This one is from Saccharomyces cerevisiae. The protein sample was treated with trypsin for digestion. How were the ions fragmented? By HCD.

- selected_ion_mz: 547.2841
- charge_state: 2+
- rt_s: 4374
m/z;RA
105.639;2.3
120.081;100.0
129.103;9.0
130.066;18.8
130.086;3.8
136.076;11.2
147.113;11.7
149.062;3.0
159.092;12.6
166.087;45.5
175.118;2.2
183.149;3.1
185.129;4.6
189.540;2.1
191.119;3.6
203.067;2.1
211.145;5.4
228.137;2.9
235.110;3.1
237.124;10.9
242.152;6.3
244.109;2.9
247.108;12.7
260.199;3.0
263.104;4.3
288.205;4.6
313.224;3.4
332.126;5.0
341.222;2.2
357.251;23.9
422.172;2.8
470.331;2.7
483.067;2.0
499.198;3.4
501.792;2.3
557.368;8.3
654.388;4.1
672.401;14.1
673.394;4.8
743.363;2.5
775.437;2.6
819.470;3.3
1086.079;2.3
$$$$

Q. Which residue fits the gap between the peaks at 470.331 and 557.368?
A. With a residue mass of 87.032, serine (S) matches the gap of 87.037.

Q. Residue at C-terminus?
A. Lysine, symbol K.

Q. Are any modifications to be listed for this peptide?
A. Yes, it has cyclisation to pyroglutamate on the N-terminus.

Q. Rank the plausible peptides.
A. [-17.0265]-QYFDSLPLK (firm)

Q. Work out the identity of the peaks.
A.
imm(F): 120.081
y3+: 357.251
y6+: 672.401
a2+: 247.108
y1+: 147.113
imm(Y): 136.076
y1-H2O+: 129.103
y5+: 557.368
LP internal: 211.145
FD internal: 263.104
y6-H2O+: 654.388
y1-NH3+: 130.086
y7+: 819.470
FD-CO internal: 235.110
LP-CO internal: 183.149
y2+: 260.199
b3+: 422.172
y4+: 470.331
DS internal: 203.067

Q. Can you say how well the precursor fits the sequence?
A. We calculate m/z 547.2819, so the error is +4.1 ppm.

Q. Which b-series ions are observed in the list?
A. b3.

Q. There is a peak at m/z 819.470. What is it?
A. Ion y7+ is the peak at m/z 819.470: the last 7 residues (FDSLPLK), charge 1+.